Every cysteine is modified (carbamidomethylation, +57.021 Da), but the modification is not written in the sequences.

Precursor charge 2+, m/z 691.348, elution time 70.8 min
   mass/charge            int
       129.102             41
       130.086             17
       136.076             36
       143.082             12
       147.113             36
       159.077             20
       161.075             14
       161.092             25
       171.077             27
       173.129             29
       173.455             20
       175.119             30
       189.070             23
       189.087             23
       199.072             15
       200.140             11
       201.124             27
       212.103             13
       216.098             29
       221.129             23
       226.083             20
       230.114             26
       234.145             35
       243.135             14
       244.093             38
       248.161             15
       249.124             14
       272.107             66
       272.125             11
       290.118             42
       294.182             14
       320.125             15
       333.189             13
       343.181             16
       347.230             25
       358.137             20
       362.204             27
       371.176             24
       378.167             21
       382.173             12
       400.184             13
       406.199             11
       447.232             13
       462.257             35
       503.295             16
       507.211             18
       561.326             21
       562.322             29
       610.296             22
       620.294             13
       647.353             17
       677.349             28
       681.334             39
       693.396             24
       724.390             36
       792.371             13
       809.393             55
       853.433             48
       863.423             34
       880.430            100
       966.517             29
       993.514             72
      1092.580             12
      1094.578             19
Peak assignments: y1 +R 175.119; y3 +GT 333.189; y4 +N 447.232; y5 +Y 610.296; y6 +A 681.334; y7 +Q 809.393; y8 +A 880.430; y9 +L 993.514; y10 +V 1092.580; b2 +GM 189.070; b3 +T 290.118; y7-NH3 792.371; b3-H2O 272.107; b4-H2O 371.176; a2 161.075; imm Y 136.076
Best match: GMTVLAQAYNGTR
Probability: 0.99
Lower-ranked matches: none in contention
Intensity explained: 35%
Cleavages seen: 10 of 12
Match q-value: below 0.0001
Protein match: Sialic acid-binding periplasmic protein SiaP (siaP, D5RBC6)
Protein positions: 137-149
Observed mass: 1380.681 Da
Residues the ladder does not order: G1-M2, G11-T12

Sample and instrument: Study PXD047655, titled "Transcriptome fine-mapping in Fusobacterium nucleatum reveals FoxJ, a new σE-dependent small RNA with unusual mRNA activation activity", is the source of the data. Biological source: Fusobacterium nucleatum subsp. nucleatum ATCC 23726. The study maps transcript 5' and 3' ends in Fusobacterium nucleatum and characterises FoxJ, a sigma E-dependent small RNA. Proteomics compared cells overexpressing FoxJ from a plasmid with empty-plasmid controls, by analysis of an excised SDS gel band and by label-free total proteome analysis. Sample details: strain: ATCC 23726; material: cells; genome: NZ_CP028109.1. Protein digestion was performed with trypsin. Instrument used: Orbitrap Fusion. Fragmentation used: HCD.